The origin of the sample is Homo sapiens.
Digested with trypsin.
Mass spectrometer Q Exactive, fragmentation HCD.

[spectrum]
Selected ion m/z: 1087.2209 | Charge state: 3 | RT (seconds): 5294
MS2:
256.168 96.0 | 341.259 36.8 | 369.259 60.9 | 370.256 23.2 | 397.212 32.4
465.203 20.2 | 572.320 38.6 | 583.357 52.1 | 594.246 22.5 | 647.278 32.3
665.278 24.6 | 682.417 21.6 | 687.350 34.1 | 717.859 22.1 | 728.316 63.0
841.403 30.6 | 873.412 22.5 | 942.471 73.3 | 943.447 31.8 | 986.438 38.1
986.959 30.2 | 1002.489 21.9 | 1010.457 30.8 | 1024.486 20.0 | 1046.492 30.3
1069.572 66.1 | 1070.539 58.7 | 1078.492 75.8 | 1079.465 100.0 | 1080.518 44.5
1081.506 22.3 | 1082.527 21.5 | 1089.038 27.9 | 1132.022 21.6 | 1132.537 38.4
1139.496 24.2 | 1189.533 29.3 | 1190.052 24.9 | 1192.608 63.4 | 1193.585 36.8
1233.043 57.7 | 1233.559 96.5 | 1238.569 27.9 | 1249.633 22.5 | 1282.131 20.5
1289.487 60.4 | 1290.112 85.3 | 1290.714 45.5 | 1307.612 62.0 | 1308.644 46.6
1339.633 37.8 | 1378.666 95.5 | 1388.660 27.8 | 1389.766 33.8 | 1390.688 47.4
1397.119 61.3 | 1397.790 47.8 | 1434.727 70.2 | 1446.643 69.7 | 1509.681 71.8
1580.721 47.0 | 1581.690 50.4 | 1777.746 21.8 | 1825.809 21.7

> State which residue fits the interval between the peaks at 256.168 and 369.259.
A residue mass of 113.084, that of leucine or isoleucine (L/I), matches the observed gap of 113.091.

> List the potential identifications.
  VGVIVDVLSDTASNHNGFPVVEHADDTQPAR (99%)

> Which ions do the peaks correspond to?
* 256.168 = b3
* 341.259 = a4
* 369.259 = b4
* 572.320 = y5
* 583.357 = b6
* 682.417 = b7
* 687.350 = y6
* 717.859 = y13^2
* 873.412 = y8
* 1002.489 = y18^2
* 1010.457 = y9
* 1081.506 = y20^2
* 1132.022 = y21^2
* 1139.496 = y10
* 1189.533 = y22^2
* 1233.043 = y23^2
* 1238.569 = y11
* 1434.727 = y13
Further peaks fit a co-eluting peptide: TTFDEAMADLHTLSEDSYK/2 at m/z 1087.50, with y3 397.212, b4 465.203, b5 594.246, b6 665.278, y6 728.316, y7 841.403, y11 1307.612